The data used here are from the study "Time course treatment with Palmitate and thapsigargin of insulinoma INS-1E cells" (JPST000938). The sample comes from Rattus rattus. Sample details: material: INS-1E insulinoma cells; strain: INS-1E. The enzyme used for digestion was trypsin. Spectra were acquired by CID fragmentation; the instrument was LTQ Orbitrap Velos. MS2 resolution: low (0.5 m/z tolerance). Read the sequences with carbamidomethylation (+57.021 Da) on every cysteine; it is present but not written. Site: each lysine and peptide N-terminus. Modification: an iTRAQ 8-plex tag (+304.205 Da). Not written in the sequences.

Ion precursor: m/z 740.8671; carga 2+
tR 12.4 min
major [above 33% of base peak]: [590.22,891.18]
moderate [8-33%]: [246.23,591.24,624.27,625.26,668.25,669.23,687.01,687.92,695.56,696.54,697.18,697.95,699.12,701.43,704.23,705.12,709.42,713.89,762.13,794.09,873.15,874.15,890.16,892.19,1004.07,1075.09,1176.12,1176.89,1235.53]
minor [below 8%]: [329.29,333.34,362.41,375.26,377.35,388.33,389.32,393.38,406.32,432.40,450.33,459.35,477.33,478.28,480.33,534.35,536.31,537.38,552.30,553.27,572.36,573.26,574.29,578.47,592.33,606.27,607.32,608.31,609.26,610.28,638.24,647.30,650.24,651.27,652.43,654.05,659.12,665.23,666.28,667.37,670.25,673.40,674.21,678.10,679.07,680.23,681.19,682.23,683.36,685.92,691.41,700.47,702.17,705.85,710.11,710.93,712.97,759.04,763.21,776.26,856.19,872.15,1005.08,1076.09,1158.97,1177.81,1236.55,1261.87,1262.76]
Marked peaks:
- y2 +AR, 246.23
- y3 +E, 375.26
- y6 +GTG, 590.22
- y8 +GN(deam), 762.13
- y9 +Q, 890.16
- b1 +T, 406.32
- b2 +A, 477.33
- b5 +NQG, 776.26
- b6 +N(deam), 891.18
- b10, 1235.53
- b2-H2O, 459.35
- b4-H2O, 701.43
- b4-NH3, 702.17
- a4, 691.41
- b6-H2O or y9-NH3, 873.15
- y8 isotope, 763.21
- b6 isotope, 892.19
- b10 isotope, 1236.55
Best hit: TANQGN(deam)GTGEAR [0.99]
Modified residues: deamidation on N6 | Calculated mass: 1479.7221 Da | Error: -1.6 ppm | Share of listed intensity explained: 34% | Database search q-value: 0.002 | Neutral mass: 1479.720 Da